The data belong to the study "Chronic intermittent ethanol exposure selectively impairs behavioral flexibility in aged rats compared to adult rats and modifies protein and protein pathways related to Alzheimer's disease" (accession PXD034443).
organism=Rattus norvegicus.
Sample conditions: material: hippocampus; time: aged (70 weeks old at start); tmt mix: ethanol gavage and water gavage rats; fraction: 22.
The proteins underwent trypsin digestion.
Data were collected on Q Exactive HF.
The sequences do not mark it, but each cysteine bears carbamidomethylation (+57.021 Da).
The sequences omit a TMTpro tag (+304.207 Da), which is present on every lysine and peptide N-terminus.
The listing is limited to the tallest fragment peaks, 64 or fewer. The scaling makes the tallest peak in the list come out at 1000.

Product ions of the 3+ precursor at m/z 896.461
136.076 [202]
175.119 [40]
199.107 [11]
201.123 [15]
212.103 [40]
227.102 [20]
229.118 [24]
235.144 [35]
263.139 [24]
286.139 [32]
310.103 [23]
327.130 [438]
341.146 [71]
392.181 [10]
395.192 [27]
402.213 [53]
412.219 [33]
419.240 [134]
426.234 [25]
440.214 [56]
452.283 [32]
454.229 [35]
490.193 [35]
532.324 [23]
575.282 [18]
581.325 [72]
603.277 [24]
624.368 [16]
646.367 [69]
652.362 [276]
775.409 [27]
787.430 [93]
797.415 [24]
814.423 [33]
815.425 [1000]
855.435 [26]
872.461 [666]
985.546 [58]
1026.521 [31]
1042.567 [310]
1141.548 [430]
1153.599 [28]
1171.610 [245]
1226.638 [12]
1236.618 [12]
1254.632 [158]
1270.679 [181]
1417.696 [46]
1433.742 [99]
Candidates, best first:
1. FEAYPNDLYVEGLPENIPFR | very strong
PTMs: only the fixed ones
Molecular formula: C120[13C]7H184N26[15N]2O36
Bonds covered: 17 of 19
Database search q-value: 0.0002
Precursor neutral mass: 2686.361 Da
What each peak is:
136.076 [202] immonium Y
175.119 [40] y1
199.107 [11] internal PE-CO
201.123 [15] internal DL-CO
212.103 [40] internal PN
227.102 [20] internal PE
229.118 [24] internal DL
235.144 [35] internal YV-CO
263.139 [24] internal YV
286.139 [32] internal VEG
310.103 [23] unknown
327.130 [438] internal PND
341.146 [71] internal PEN
392.181 [10] internal DLY
395.192 [27] unknown
402.213 [53] y3-NH3
412.219 [33] unknown
419.240 [134] y3
426.234 [25] unknown
440.214 [56] internal PNDL
452.283 [32] b1
454.229 [35] internal LPEN
490.193 [35] internal YPND
532.324 [23] y4
575.282 [18] unknown
581.325 [72] b2
603.277 [24] internal PNDLY
624.368 [16] a3
646.367 [69] y5
652.362 [276] b3
775.409 [27] y6
787.430 [93] a4
797.415 [24] b4-H2O
814.423 [33] unknown
815.425 [1000] b4
855.435 [26] y7-NH3
872.461 [666] y7
985.546 [58] y8
1026.521 [31] b6
1042.567 [310] y9
1141.548 [430] b7
1153.599 [28] y10-H2O
1171.610 [245] y10
1226.638 [12] a8
1236.618 [12] b8-H2O
1254.632 [158] b8
1270.679 [181] y11
1417.696 [46] b9
1433.742 [99] y12